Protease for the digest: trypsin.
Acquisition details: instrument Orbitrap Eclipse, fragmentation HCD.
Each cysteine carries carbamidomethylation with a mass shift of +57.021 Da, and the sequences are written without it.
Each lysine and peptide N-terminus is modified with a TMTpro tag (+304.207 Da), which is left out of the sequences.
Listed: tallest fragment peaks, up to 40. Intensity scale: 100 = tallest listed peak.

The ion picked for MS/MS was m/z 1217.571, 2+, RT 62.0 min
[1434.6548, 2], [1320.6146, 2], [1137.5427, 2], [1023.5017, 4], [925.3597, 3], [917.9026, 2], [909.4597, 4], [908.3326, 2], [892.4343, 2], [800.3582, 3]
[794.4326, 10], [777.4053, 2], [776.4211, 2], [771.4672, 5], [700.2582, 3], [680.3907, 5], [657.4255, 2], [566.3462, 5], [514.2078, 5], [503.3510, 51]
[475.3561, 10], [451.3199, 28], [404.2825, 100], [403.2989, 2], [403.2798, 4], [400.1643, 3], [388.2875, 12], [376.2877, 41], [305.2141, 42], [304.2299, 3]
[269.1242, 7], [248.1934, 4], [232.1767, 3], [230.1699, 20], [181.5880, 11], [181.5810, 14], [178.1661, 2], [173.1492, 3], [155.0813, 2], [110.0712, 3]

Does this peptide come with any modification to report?
Yes. Mods: phosphorylation on S8.

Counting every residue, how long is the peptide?
16 residues long.

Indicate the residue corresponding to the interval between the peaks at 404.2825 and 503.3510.
Between the peaks lies a gap of 99.0685, matching valine (V), for which the residue mass is 99.0684.

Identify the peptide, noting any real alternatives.
VVPGNMNS[Phospho]NNNDNNDK - 0.99

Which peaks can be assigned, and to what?
155.0813 is internal PG, 269.1242 is internal PGN, 305.2141 is tag ion, 376.2877 is a1, 400.1643 is internal PGNM, 404.2825 is b1, 451.3199 is y1, 475.3561 is a2, 503.3510 is b2, 514.2078 is internal PGNMN, 566.3462 is y2, 657.4255 is b4, 680.3907 is y3, 771.4672 is b5, 776.4211 is y4-H2O, 777.4053 is y4-NH3, 794.4326 is y4, 892.4343 is y5-NH3, 909.4597 is y5, 1023.5017 is y6, 1137.5427 is y7, 1320.6146 is y9-H3PO4, 1434.6548 is y10-H3PO4

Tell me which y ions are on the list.
y1, y2, y3, y4, y5, y6 and y7.

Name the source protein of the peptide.
non-specific serine/threonine protein kinase (PF3D7_0805700, C0H4R8), residues 770 to 785.